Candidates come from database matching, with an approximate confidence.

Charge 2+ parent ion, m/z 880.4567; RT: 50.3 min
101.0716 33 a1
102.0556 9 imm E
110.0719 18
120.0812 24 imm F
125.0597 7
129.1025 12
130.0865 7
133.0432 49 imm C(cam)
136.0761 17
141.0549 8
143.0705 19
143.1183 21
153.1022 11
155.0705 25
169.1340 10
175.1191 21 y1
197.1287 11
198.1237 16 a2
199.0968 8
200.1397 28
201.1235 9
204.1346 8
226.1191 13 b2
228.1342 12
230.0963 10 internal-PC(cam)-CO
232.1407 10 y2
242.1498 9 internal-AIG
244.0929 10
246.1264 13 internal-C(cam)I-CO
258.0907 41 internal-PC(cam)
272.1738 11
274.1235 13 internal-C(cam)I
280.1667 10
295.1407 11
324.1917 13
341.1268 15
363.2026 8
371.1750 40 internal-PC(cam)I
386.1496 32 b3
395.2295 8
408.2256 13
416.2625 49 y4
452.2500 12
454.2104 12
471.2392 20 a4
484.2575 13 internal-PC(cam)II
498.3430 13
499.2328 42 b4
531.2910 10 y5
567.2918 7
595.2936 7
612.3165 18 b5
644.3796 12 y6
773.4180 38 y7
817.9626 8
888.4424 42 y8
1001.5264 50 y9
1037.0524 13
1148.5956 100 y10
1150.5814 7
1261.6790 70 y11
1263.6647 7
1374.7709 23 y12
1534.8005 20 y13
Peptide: (cam)-APC(cam)IIFIDELDAIGR, probability 60%
Neutral mass: 1758.899 Da

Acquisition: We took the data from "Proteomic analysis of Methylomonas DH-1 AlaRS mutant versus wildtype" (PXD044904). This sample is of Methylomonas sp. origin. Proteins were proteolysed with trypsin. MS/MS on Q Exactive Plus, fragmentation by HCD.